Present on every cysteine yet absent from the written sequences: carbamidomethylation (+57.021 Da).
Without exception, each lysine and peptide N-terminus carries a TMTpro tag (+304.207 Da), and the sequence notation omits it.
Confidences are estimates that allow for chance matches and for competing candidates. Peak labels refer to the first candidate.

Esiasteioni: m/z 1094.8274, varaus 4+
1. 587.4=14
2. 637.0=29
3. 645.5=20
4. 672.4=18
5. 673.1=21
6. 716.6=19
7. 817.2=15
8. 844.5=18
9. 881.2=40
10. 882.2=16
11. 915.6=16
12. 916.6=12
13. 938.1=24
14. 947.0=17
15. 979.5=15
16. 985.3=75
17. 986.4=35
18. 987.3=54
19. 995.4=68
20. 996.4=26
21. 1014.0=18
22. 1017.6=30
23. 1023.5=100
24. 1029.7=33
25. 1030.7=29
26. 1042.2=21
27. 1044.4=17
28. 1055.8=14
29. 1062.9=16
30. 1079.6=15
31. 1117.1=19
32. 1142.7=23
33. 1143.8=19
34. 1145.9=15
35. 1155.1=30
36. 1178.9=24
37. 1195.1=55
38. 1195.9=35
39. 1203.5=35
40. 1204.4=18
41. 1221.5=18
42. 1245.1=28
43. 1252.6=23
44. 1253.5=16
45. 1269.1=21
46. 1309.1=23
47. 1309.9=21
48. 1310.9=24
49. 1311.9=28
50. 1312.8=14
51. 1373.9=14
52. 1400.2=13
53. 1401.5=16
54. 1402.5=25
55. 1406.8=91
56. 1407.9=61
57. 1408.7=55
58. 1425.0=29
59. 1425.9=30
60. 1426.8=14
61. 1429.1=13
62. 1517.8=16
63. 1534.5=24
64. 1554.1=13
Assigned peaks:
y6	645.5
y7 +A	716.6
y8 +Q	844.5
y9 +A	915.6
y10 +N	1029.7
y11 +L	1142.7
y13 +PA	1310.9
y14 +N	1425.0
y17++ +DKD	1044.4
y20++ +SDV	1195.1
y21++ +D	1252.6
y22++ +L	1309.1
b5++	637.0
b9++	881.2
b11++ +LD	995.4
b15++	1203.5
b17+++ +KD	985.3
b22+++	1155.1
y11 13C	1143.8
y14 13C	1425.9
Hits:
1. KIYCVACQELDSDVDKDNPALNAQAALSQAR, very strong
Formula: C168[13C]21H310N46[15N]6O61S2 | Mass error: +1.9 ppm | Taxon: Homo sapiens | Neutral mass: 4375.280 Da | Stretches of unproven order: K1-V5, A6-E9, S12-V14, K16-D17, P19-A20, A26-R31

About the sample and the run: Source organism: Homo sapiens. Experimental condition: strain: Ramos; material: cells. Digestion protease: trypsin. Fragmentation = CID. Expect fragment mass errors of up to 0.5 m/z.